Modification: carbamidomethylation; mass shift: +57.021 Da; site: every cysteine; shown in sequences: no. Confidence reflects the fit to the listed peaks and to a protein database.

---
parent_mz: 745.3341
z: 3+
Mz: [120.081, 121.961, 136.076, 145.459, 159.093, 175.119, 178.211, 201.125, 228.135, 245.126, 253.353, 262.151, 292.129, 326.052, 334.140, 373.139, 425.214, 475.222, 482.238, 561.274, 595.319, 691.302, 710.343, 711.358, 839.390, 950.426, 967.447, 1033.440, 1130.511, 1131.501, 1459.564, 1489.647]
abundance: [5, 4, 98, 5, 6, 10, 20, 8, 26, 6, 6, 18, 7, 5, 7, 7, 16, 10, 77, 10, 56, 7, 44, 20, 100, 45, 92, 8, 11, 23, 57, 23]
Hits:
1. LNFADIEDDAYQEDLGYSR, very strong
Elemental formula: C97H140N24O37
Mass error: -0.3 ppm
Bonds covered: 12 of 18
Measured neutral mass: 2232.980 Da
Order not shown by the fragments: L1-N2, F3-D5, I6-D9
Annotated peaks: 175.119 is y1 +R, 262.151 is y2 +S, 425.214 is y3 +Y, 482.238 is y4 +G, 595.319 is y5 +L, 710.343 is y6 +D, 839.390 is y7 +E, 967.447 is y8 +Q, 1130.511 is y9 +Y, 228.135 is b2 +LN, 561.274 is b5 +FAD, 1033.440 is b9, 245.126 is y2-NH3, 950.426 is y8-NH3, 475.222 is y8-H2O^2, 292.129 is int YQ, 334.140 is int FAD, 120.081 is immonium F, 136.076 is immonium Y

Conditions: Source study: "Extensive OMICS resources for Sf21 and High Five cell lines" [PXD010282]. The study covers Spodoptera frugiperda and Trichoplusia ni. The sample: strain: High Five; material: cells; extract: tryptic peptides, high pH reversed-phase prefractionated; method: MaxQuant Andromeda peak list, HCD FTMS. Enzymatic digestion was performed using trypsin. Multiply charged fragments may be listed at their singly charged m/z, since the data were charge-deconvoluted.